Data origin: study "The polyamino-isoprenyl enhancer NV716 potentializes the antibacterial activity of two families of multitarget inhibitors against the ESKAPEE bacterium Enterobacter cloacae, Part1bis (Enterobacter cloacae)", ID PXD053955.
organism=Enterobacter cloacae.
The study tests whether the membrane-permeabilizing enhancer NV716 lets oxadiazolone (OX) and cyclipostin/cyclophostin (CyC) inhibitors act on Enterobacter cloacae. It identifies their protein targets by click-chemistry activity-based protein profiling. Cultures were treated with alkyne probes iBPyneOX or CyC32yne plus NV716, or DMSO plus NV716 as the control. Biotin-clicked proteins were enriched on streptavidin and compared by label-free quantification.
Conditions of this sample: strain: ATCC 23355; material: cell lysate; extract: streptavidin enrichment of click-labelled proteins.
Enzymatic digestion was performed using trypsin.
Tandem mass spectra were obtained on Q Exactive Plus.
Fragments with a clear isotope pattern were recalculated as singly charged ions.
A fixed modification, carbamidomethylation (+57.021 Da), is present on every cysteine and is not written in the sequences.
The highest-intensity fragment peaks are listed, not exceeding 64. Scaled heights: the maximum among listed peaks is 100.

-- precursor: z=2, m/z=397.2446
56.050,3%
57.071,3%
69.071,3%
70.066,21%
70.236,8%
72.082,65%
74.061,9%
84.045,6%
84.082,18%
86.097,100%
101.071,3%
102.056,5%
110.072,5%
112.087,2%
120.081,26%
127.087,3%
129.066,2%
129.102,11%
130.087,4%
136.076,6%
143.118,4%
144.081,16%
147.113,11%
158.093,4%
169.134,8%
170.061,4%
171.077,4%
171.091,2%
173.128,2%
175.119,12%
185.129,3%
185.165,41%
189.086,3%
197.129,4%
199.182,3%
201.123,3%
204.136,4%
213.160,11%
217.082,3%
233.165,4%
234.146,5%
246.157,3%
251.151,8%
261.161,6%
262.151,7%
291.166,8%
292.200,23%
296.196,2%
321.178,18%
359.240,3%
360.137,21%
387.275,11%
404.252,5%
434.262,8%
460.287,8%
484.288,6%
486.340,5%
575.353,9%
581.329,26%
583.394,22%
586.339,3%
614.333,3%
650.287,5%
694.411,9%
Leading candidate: VLFLSSK - confident
Mods: none
Elemental formula: C38H64N8O10
Precursor mass error: +0.1 ppm
Bonds covered: 6 of 6
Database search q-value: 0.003
Observed mass: 792.475 Da
Residues the ladder does not order: none
Marked peaks:
ion	m/z
Imm-V	72.082
Imm-K-NH3	84.082
Imm-L/I	86.097
Imm-F	120.081
y1-H2O	129.102
y1-NH3	130.087
y1	147.113
internal LS-CO	173.128
a2	185.165
internal LS	201.123
b2	213.160
internal LF-CO	233.165
y2	234.146
internal LF	261.161
y5++	291.166
y3	321.178
y4	434.262
y5	581.329
y6	694.411